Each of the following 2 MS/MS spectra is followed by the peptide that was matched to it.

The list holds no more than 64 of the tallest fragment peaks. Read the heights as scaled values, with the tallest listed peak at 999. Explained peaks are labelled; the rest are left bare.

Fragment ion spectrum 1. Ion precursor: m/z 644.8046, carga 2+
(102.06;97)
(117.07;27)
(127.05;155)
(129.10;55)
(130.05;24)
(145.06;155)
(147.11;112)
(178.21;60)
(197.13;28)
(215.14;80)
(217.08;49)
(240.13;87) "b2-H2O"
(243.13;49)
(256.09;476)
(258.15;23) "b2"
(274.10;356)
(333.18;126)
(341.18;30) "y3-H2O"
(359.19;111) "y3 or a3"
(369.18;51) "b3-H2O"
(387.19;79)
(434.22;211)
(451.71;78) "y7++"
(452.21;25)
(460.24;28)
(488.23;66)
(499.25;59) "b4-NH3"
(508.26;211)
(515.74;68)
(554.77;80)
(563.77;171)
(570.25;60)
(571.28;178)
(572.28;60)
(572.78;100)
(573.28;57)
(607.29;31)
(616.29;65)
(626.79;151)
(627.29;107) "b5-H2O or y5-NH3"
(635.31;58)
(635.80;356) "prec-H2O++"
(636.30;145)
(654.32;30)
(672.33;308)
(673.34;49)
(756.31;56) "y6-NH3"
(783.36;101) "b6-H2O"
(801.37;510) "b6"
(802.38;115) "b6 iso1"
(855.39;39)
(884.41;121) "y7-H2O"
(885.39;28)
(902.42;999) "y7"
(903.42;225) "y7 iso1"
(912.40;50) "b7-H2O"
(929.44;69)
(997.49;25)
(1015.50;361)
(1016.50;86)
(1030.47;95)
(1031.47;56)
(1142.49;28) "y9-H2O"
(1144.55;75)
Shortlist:
#1 QEEEERENLL [very strong, 99%]
Explained intensity: 39%; Observed mass: 1287.595 Da; Peptide ends: one end was not made by the enzyme

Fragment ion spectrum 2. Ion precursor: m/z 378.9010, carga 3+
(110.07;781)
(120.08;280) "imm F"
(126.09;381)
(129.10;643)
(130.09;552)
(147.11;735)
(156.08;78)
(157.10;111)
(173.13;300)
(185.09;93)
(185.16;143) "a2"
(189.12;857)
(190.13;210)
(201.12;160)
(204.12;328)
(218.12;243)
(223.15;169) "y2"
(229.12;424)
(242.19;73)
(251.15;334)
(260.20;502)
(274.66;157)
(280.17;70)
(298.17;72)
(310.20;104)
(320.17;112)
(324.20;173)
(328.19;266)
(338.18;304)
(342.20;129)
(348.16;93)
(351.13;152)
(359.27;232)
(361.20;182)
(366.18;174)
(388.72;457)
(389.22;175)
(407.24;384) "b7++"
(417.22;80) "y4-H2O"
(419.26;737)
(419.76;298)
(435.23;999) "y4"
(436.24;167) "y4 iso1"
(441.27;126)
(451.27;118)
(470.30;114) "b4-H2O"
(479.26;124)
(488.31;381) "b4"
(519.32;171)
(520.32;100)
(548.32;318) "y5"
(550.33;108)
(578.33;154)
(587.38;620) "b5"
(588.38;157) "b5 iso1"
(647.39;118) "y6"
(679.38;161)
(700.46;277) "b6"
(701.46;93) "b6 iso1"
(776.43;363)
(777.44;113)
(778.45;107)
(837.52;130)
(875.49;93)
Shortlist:
#1 VIFQVILVFG [strong, 85%]
#2 LALIHVEIQV [very weak, 5%]
Explained intensity: 26%; Observed mass: 1133.681 Da; Peptide ends: one end was not made by the enzyme

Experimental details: Conditions of this sample: run type: standard; material: synthetic tryptic peptide pool. The mass spectrometer used was Orbitrap Fusion ETD, with HCD as the fragmentation method. Fragment m/z values are accurate only to about 0.5. Origin: chemical peptide synthesis.